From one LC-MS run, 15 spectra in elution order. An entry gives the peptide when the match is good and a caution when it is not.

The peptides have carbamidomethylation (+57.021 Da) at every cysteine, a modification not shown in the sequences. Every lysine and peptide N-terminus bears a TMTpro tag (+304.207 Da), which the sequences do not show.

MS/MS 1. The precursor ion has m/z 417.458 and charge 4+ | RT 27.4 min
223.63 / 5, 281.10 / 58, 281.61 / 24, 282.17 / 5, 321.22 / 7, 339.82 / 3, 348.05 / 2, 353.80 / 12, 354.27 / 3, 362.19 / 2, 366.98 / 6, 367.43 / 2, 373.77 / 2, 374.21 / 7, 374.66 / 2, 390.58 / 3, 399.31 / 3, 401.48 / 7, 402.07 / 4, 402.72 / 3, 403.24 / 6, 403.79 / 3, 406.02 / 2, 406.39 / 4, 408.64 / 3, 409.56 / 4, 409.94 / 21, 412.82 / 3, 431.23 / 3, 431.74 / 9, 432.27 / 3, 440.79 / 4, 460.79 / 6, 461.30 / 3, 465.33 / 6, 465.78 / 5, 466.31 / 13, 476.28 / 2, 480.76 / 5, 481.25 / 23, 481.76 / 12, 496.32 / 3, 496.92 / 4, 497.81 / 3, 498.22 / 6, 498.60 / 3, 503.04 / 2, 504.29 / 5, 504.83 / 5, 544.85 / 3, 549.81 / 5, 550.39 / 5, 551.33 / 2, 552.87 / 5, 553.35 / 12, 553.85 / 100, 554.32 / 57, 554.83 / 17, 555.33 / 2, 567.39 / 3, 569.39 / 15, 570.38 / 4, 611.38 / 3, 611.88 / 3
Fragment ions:
- 281.10: y4++
- 353.80: b3++
- 431.74: y7++
- 481.25: y8++
- 553.85: b7++
- 569.39: b2
- 570.38: b2 13C
Best hit: TYHVDAN[Deamidated]DRDR, very high
Modified residues: deamidation on N7
Explained intensity: 39%
Backbone bonds with an ion: 4 of 10
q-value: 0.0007
Order not shown by the fragments: T1-Y2, D5-N7, D8-R11

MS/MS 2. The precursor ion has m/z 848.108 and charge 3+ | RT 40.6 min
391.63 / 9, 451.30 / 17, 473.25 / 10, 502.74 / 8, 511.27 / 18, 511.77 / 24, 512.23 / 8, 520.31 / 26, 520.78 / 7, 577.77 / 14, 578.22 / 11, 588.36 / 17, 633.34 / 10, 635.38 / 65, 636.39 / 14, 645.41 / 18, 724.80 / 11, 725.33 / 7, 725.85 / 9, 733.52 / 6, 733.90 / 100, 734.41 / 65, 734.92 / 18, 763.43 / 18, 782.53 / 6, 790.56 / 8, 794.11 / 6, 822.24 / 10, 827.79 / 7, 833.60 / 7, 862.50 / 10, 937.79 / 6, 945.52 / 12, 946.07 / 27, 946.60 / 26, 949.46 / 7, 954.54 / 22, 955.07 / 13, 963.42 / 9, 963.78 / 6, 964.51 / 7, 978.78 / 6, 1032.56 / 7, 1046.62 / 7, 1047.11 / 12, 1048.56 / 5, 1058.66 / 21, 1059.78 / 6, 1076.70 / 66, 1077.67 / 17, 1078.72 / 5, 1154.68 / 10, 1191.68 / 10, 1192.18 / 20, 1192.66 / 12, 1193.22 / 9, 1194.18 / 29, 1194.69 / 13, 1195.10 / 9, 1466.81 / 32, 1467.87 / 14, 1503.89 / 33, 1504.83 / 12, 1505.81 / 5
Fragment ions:
- 451.30: y1
- 520.31: b2
- 520.78: y6++
- 588.36: y2
- 635.38: b3
- 636.39: b3 13C
- 645.41: y3
- 733.90: y10++
- 763.43: b4
- 782.53: y4
- 790.56: y11++
- 862.50: b5
- 945.52: b6-H2O or y14-H2O++
- 949.46: b14++
- 954.54: y14++
- 963.42: b6
- 1046.62: b16++
- 1048.56: a7
- 1058.66: b7-H2O
- 1059.78: b7-H2O 13C
- 1154.68: y7
- 1466.81: y10
- 1467.87: y10 13C
- 1503.89: b11
- 1504.83: b11 13C
Best hit: SQN[Deamidated]QVTIPSQDQEHGHK, moderate; SQ[Deamidated]NQVTIPSQDQEHGHK, very low
The site of the modification is ambiguous.

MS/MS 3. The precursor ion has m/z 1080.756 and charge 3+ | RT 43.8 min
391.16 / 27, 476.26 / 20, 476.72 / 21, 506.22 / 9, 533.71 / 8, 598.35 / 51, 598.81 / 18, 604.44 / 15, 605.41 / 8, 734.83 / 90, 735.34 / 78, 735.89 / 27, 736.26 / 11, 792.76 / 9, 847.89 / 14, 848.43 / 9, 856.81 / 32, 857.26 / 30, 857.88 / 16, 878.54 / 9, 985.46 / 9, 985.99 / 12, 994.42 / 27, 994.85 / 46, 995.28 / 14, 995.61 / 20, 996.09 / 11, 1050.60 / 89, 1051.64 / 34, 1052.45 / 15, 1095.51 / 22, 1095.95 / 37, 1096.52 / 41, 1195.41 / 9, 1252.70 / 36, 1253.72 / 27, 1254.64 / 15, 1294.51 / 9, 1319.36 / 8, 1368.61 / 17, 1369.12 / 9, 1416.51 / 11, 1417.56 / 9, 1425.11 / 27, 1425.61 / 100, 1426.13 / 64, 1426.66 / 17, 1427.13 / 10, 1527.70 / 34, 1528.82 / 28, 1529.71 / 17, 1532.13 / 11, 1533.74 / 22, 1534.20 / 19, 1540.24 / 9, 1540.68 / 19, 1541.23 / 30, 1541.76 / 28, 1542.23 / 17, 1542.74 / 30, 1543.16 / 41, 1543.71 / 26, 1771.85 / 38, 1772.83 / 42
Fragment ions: none
Best hit: unidentified

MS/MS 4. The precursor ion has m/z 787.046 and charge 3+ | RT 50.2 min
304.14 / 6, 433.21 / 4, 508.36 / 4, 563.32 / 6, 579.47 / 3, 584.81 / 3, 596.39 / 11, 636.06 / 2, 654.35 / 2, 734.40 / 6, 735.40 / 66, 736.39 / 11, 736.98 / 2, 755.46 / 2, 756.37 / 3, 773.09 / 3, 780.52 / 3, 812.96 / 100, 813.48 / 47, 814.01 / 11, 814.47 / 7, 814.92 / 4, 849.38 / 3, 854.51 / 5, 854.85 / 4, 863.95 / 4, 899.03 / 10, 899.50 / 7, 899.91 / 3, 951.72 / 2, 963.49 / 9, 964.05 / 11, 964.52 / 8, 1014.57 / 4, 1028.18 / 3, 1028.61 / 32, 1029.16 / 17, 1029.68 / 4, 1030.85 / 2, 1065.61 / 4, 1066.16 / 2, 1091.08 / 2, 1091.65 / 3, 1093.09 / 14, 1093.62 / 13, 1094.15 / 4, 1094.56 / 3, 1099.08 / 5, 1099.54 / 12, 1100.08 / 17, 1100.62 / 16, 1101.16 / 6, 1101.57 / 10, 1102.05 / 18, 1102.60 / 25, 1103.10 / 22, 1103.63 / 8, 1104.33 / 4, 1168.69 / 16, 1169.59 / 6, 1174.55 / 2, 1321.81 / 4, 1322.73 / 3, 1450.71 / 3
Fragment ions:
- 304.14: y2
- 433.21: y3
- 563.32: b2
- 584.81: y12++
- 596.39: b8++
- 735.40: b4
- 736.39: b4 13C
- 812.96: y16++
- 849.38: b6
- 863.95: b15++
- 899.03: y18++
- 963.49: y19++
- 1014.57: y10
- 1028.61: b18++
- 1093.09: b19++
- 1168.69: y12
- 1169.59: y12 13C
- 1174.55: b8-NH3
Best hit: EEGDGGWRPGGPGAVAEEER, very high
Modified residues: only the fixed ones
Explained intensity: 47%
Backbone bonds with an ion: 10 of 19
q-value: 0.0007
Order not shown by the fragments: G3-D4, W7-R8, P9-G10, G11-V15, A16-E17

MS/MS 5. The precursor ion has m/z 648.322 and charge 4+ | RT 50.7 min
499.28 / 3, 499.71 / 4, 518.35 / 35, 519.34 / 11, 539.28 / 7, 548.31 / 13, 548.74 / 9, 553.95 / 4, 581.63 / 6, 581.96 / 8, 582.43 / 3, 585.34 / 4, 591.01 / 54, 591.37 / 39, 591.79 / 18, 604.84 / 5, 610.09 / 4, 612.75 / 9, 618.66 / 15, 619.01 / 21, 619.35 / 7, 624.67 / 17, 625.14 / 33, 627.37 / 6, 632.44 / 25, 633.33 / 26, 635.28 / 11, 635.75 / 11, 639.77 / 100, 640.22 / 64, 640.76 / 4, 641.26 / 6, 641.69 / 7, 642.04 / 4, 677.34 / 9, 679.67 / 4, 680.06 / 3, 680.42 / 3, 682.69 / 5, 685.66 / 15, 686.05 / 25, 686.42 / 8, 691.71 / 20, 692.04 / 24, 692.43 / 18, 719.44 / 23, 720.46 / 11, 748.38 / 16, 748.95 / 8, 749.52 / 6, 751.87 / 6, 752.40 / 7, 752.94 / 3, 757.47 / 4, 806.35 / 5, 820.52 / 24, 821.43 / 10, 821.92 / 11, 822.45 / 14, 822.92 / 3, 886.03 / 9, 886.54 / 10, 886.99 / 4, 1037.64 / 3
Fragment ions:
- 518.35: y4
- 519.34: y4 13C
- 548.31: y9++ or b12+++
- 591.01: b13+++
- 612.75: y10++
- 632.44: y5
- 677.34: b3 or y18+++
- 691.71: b16+++ or y12++
- 719.44: y6
- 720.46: y6 13C
- 748.38: b4 or b11++
- 820.52: y7
- 821.43: y7 13C
- 821.92: b12++
- 886.03: b13++
Best hit: QEN[Deamidated]AVSHHTGEFQTSNPVFR, low; Q[Deamidated]ENAVSHHTGEFQTSNPVFR, low
The site of the modification is ambiguous.

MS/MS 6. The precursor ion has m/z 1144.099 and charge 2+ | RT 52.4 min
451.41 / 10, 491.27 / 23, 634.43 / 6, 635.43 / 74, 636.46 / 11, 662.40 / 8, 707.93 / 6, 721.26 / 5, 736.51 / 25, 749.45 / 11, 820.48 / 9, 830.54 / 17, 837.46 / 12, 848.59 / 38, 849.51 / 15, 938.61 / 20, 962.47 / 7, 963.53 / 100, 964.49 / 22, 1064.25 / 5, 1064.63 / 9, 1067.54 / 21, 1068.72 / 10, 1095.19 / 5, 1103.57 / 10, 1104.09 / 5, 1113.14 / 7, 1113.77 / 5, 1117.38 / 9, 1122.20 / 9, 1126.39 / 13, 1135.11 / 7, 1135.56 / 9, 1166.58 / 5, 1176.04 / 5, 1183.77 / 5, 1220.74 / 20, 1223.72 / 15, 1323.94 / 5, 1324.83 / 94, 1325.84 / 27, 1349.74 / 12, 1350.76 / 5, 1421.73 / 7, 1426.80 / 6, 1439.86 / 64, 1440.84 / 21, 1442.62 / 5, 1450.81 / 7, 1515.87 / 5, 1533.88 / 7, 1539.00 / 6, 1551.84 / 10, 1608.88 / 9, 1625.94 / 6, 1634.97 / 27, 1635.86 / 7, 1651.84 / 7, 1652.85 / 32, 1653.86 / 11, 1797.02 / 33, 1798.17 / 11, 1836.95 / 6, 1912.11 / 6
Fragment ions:
- 451.41: y1
- 491.27: b2
- 634.43: a4
- 635.43: y3
- 636.46: y3 13C
- 662.40: b4
- 736.51: y4
- 749.45: b5
- 820.48: a6 or y5-NH3
- 830.54: b6-H2O
- 837.46: y5
- 848.59: b6
- 849.51: b6 13C
- 938.61: y6
- 963.53: b7
- 964.49: b7 13C
- 1064.63: b8
- 1067.54: y7
- 1068.72: y7 13C
- 1103.57: b9-H2O
- 1135.11: precursor-H2O++
- 1166.58: y8
- 1220.74: b10
- 1223.72: y9
- 1324.83: y10
- 1325.84: y10 13C
- 1349.74: b11
- 1350.76: b11 13C
- 1421.73: y11-H2O
- 1439.86: y11
- 1440.84: y11 13C
- 1450.81: b12
- 1533.88: b13-H2O
- 1539.00: y12
- 1551.84: b13
- 1608.88: y13-NH3
- 1625.94: y13
- 1634.97: b14-H2O
- 1652.85: b14
- 1653.86: b14 13C
- 1797.02: y15
- 1798.17: y15 13C
- 1836.95: b16
- 1912.11: y16
Best hit: ADGNSVN[Deamidated]TGVETTTPSK, very high
Modified residues: deamidation on N7
Explained intensity: 87%
Backbone bonds with an ion: 14 of 16
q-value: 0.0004
Order not shown by the fragments: G3-N4, P15-S16

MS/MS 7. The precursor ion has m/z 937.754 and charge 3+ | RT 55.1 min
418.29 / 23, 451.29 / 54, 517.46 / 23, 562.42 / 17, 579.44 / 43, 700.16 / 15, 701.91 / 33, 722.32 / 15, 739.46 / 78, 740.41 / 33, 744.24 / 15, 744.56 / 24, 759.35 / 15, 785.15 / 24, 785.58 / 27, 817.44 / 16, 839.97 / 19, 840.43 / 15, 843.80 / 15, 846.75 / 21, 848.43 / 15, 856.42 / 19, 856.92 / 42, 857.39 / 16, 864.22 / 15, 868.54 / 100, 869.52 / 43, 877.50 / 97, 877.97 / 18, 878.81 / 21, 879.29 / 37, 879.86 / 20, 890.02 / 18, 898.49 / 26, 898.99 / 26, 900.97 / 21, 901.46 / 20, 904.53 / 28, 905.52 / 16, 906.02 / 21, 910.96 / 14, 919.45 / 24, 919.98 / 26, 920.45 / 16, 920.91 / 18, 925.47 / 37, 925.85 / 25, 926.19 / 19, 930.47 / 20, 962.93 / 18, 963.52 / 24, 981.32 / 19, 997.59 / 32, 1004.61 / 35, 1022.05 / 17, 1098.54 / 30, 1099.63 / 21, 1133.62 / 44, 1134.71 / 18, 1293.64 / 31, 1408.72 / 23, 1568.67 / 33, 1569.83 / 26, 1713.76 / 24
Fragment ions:
- 418.29: b1
- 451.29: y1
- 517.46: b2
- 562.42: y2-NH3
- 579.44: y2
- 701.91: y9++
- 739.46: y3
- 740.41: y3 13C
- 759.35: y10++
- 785.15: b10++
- 856.92: b12++
- 868.54: y4
- 869.52: y4 13C
- 898.49: b13-H2O++
- 962.93: b14-H2O++
- 997.59: y5
- 1004.61: b6
- 1098.54: y6
- 1099.63: y6 13C
- 1133.62: b7
- 1134.71: b7 13C
- 1293.64: b8
- 1408.72: b9
- 1568.67: b10
- 1569.83: b10 13C
Best hit: IVEDNEECDCGSTEECQK via the M+1 peak, very high
Modified residues: only the fixed ones
Explained intensity: 50%
Backbone bonds with an ion: 13 of 17
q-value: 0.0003
Order not shown by the fragments: E3-E6, G11-S12

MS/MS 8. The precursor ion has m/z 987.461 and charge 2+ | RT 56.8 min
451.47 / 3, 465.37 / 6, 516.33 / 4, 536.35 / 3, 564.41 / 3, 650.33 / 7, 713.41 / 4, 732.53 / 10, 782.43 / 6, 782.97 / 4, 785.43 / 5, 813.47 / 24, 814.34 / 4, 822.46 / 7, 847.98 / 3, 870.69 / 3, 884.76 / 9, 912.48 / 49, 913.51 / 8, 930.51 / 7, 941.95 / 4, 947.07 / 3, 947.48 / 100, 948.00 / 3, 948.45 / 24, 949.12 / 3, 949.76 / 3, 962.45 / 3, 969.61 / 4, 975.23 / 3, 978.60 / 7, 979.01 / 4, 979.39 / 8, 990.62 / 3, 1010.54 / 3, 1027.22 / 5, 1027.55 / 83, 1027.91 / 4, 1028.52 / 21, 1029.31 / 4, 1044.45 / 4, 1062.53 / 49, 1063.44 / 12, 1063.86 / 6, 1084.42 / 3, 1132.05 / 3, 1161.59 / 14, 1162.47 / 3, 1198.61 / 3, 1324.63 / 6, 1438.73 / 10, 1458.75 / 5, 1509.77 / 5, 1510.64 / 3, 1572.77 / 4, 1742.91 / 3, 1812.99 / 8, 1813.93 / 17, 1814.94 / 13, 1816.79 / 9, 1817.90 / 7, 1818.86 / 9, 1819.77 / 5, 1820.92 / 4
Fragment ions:
- 465.37: b1
- 516.33: y5
- 536.35: b2
- 650.33: b3
- 785.43: a4
- 813.47: b4
- 814.34: b4 13C
- 912.48: b5
- 913.51: b5 13C
- 930.51: y9-NH3
- 947.48: y9
- 978.60: precursor-H2O++
- 979.39: precursor-NH3++
- 1010.54: b6-NH3
- 1027.55: b6
- 1044.45: y10-H2O
- 1062.53: y10
- 1063.44: y10 13C
- 1084.42: b7
- 1161.59: y11
- 1162.47: y11 13C
- 1198.61: b8
- 1324.63: y12
- 1438.73: y13
- 1458.75: b10
- 1509.77: y14
- 1510.64: y14 13C
- 1572.77: b11
- 1742.91: b13
Best hit: CANYVN[Deamidated]GNMENAVGR, very high
Modified residues: deamidation on N6
Explained intensity: 66%
Backbone bonds with an ion: 11 of 14
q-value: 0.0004
Order not shown by the fragments: M9-E10, A12-V13, G14-R15

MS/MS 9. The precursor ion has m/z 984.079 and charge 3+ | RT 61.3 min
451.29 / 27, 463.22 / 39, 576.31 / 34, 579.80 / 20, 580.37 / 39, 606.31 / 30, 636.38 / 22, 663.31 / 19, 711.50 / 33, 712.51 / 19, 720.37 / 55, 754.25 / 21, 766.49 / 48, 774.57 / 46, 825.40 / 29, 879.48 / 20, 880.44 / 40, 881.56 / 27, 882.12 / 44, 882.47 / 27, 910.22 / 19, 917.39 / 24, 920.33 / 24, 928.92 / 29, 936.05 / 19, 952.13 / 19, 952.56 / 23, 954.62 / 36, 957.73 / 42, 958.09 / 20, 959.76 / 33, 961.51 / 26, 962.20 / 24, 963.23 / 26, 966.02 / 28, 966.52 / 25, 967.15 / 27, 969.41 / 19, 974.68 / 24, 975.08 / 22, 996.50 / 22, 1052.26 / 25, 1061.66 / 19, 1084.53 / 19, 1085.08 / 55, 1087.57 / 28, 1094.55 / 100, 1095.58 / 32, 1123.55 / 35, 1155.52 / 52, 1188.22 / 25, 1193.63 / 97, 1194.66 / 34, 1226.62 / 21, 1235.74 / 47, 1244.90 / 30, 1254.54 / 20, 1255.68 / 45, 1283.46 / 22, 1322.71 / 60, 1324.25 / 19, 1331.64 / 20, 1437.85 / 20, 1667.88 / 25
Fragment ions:
- 463.22: y3
- 576.31: y4
- 606.31: b3
- 663.31: y5
- 720.37: y6
- 766.49: b4
- 825.40: b13-H2O++
- 879.48: y14++
- 880.44: y7
- 881.56: y7 13C
- 928.92: y15++
- 969.41: b15-H2O++ or y16-H2O++
- 1094.55: b8
- 1095.58: b8 13C
- 1155.52: y9
- 1188.22: b19++
- 1193.63: b9
- 1194.66: b9 13C
- 1235.74: b20-H2O++
- 1244.90: b20++
- 1283.46: y10
- 1322.71: b10
- 1667.88: b13
Best hit: DSVCGN[Deamidated]GVVEDTEQCDCGSLCQR, high
Modified residues: deamidation on N6
Explained intensity: 45%
Backbone bonds with an ion: 12 of 22
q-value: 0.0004
Order not shown by the fragments: D1-V3, G5-V8, D11-E13, C15-D16, C21-R23

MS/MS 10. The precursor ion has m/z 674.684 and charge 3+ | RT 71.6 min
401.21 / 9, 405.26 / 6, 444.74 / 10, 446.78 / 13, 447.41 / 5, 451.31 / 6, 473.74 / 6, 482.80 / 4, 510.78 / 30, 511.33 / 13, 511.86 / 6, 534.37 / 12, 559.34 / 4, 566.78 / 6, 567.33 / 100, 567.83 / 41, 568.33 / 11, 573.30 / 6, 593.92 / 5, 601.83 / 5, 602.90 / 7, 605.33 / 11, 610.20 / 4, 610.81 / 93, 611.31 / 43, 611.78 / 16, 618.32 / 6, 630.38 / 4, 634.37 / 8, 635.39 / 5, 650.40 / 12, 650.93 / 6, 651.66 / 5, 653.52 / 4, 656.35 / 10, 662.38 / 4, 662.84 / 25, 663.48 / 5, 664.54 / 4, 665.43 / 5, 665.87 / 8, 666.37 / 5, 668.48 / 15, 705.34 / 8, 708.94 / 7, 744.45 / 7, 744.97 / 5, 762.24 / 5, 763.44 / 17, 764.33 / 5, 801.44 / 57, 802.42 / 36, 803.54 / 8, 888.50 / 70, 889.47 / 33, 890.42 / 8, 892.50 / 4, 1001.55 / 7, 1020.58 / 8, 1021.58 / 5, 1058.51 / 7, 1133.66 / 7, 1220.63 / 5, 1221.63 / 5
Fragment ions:
- 401.21: y7++
- 405.26: y3
- 444.74: y8++
- 446.78: b5++
- 510.78: b6++
- 534.37: y4
- 567.33: b7++
- 601.83: b8-H2O++
- 605.33: y5
- 610.81: b8++
- 634.37: b3
- 650.40: b9-H2O++
- 668.48: precursor-H2O+++
- 708.94: b10++
- 744.45: b11++
- 763.44: b4
- 764.33: b4 13C
- 801.44: y7
- 802.42: y7 13C
- 888.50: y8
- 889.47: y8 13C
- 892.50: b5
- 1001.55: y9
- 1020.58: b6
- 1021.58: b6 13C
- 1133.66: b7
- 1220.63: b8
Best hit: SELEEQLSPVAEETR via the M+1 peak, very high
Modified residues: only the fixed ones
Explained intensity: 65%
Backbone bonds with an ion: 9 of 14
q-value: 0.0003
Order not shown by the fragments: S1-L3, P9-V10, E13-R15

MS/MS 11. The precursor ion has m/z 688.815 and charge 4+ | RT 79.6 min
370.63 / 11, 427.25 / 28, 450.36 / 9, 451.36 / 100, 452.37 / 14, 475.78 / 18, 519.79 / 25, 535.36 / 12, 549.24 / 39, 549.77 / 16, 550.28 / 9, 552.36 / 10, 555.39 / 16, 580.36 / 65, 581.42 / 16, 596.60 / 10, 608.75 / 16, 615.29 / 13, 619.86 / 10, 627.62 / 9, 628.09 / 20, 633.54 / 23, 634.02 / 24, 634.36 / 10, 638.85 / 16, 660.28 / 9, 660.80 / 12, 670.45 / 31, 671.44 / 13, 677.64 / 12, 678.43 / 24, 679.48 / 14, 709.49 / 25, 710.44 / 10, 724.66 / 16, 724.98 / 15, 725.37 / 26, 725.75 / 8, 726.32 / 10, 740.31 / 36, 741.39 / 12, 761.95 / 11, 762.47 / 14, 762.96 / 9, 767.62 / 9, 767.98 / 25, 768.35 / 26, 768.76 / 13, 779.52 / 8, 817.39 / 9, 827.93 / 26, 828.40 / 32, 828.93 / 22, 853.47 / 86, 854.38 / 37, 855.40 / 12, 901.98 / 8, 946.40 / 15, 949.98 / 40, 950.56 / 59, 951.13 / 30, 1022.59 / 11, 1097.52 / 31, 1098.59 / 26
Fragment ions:
- 451.36: y1
- 452.37: y1 13C
- 549.24: b6++
- 580.36: y2
- 581.42: y2 13C
- 709.49: y3
- 710.44: y3 13C
- 740.31: b3
- 741.39: b3 13C
- 761.95: b10++
- 779.52: y10++
- 827.93: y11++
- 853.47: b4
- 854.38: b4 13C
- 949.98: y13++
- 1097.52: b6
- 1098.59: b6 13C
Best hit: CCDLPFPEQACCAEEEK via the M+1 peak, very high
Modified residues: only the fixed ones
Explained intensity: 42%
Backbone bonds with an ion: 8 of 16
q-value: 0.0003
Order not shown by the fragments: C1-D3, P5-F6, E8-A10, C11-E14

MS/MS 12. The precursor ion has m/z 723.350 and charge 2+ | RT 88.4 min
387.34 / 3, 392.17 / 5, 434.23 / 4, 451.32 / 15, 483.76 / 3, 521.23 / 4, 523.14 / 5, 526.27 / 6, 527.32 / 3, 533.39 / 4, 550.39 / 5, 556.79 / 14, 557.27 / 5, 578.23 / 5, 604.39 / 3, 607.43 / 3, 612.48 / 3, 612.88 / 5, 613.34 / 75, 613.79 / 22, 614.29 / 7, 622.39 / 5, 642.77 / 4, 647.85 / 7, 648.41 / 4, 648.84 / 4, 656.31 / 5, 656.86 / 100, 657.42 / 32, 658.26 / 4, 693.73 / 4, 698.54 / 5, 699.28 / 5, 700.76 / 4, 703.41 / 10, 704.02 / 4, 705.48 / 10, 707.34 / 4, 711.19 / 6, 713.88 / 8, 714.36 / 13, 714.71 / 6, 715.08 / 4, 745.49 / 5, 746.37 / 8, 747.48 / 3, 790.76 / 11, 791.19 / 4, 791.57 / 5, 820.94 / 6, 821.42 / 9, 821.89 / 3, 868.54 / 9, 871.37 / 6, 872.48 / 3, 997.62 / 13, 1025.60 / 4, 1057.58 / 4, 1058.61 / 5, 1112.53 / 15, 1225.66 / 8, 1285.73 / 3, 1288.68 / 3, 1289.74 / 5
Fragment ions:
- 434.23: b1
- 521.23: b2
- 578.23: y5
- 604.39: b3-H2O
- 622.39: b3
- 703.41: b4-H2O
- 707.34: y6-H2O
- 714.36: precursor-H2O++
- 868.54: b5
- 997.62: b6
- 1112.53: b7
- 1225.66: b8
Best hit: ESTVFEDLSD, high
Modified residues: only the fixed ones
Explained intensity: 16%
Backbone bonds with an ion: 7 of 9
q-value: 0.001
Order not shown by the fragments: V4-F5, S9-D10

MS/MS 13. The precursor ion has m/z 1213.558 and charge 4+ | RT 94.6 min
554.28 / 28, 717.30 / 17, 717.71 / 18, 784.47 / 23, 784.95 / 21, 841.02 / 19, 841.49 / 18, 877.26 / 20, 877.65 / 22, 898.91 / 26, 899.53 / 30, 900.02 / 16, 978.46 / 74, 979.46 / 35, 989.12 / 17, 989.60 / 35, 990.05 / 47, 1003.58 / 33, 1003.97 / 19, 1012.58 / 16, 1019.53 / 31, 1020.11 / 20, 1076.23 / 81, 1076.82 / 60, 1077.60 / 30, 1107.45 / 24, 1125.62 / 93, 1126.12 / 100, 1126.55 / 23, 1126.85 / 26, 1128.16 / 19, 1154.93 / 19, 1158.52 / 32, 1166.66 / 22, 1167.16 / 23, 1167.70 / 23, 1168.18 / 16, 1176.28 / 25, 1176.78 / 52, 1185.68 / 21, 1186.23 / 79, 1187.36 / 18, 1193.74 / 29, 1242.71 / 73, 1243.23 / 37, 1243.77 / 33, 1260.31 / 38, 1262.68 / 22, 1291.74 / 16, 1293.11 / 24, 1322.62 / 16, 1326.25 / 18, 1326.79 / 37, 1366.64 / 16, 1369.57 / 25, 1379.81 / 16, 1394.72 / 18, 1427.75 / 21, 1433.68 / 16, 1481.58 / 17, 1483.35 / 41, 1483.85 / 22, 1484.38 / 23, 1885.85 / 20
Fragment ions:
- 554.28: y4
- 717.30: y5
- 784.47: b8++
- 841.02: b9++
- 877.26: y6
- 978.46: y7
- 979.46: y7 13C
- 1012.58: b3
- 1019.53: b12++
- 1076.23: b13++
- 1107.45: y8
- 1125.62: b14++
- 1176.28: b15++
- 1193.74: b5-NH3
- 1322.62: b6-NH3
- 1326.25: b18++
- 1366.64: y11
- 1369.57: b19++
- 1481.58: y12
- 1483.35: b21++
- 1885.85: y15
Best hit: KCDPTEVELDNQIVTATQSNICDEDSATETCYTYDR via the M+1 peak, low; KCDPTEVELDNQIVTATQSN[Deamidated]ICDEDSATETCYTYDR, very low; KCDPTEVELDN[Deamidated]QIVTATQSNICDEDSATETCYTYDR, very low

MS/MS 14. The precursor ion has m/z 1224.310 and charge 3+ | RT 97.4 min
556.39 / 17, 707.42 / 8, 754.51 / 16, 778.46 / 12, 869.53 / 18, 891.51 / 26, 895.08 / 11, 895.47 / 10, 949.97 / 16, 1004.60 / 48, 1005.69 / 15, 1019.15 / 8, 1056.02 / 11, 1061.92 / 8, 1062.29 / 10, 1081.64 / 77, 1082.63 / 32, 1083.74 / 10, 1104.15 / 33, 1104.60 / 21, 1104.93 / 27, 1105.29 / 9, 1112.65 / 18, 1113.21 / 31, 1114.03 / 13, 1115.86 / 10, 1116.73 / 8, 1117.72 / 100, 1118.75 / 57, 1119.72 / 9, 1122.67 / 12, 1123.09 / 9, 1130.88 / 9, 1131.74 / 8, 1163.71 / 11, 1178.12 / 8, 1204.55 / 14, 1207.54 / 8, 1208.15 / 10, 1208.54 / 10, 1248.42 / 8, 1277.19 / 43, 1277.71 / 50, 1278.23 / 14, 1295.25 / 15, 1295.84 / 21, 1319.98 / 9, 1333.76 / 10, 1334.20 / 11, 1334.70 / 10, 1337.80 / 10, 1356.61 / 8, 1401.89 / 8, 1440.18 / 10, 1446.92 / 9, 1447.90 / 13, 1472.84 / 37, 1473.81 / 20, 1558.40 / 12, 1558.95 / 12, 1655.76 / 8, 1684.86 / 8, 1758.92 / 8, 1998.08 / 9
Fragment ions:
- 556.39: y5
- 707.42: b4
- 754.51: y7
- 778.46: b5
- 869.53: y8
- 891.51: b6
- 895.08: y13++
- 1004.60: b7
- 1005.69: b7 13C
- 1081.64: y10
- 1082.63: y10 13C
- 1117.72: b8
- 1118.75: b8 13C
- 1122.67: y18++
- 1277.19: y21++
- 1295.25: b19++
- 1333.76: y22++
- 1334.70: b20-H2O++
- 1446.92: y24++
- 1655.76: b26++
- 1684.86: b27++
Best hit: SGEEALIIPPDAVAVDCKDPDDVVPVGQR via the M+1 peak, moderate

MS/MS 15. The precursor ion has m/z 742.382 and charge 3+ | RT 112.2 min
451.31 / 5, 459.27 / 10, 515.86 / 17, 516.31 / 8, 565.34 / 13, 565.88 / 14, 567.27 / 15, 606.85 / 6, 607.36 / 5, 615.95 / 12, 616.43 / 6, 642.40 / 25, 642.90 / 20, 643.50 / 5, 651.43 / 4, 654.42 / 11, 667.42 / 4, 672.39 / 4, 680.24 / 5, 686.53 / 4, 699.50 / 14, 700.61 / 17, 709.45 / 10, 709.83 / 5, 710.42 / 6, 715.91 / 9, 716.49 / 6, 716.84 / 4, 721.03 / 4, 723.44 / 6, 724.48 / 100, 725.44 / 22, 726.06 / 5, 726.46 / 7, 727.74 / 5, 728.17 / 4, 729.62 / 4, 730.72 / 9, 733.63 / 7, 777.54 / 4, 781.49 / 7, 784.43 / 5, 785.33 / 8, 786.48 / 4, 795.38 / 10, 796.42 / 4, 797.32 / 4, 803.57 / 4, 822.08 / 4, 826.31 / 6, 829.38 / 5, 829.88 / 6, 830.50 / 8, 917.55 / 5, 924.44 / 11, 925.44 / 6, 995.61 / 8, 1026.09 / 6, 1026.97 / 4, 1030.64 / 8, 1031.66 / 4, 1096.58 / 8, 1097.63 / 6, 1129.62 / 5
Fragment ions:
- 459.27: b7++
- 515.86: b8++
- 565.34: b9++
- 567.27: y4
- 615.95: b10++
- 642.40: b11-H2O++
- 651.43: b11++
- 715.91: b12++
- 795.38: y6
- 796.42: y6 13C
- 803.57: b5
- 917.55: b7
- 924.44: y7
- 925.44: y7 13C
- 995.61: y8
- 1026.09: b17++
- 1030.64: b8
- 1031.66: b8 13C
- 1096.58: y9
- 1097.63: y9 13C
- 1129.62: b9
Best hit: DIQAAGGIVTAEDLN[Deamidated]NYR, low; DIQAAGGIVTAEDLNN[Deamidated]YR, very low
The site of the modification is ambiguous.

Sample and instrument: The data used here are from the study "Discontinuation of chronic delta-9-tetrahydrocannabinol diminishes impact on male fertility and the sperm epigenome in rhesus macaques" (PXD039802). Source species: Macaca mulatta. Conditions of this sample: run type: fraction series; material: seminal fluid; mixed conditions: pre-THC, moderate THC, heavy THC and post-discontinuation samples plus pooled reference. The proteins underwent trypsin digestion. The mass spectrometer was Orbitrap Fusion. MS2 resolution: low (0.5 m/z tolerance).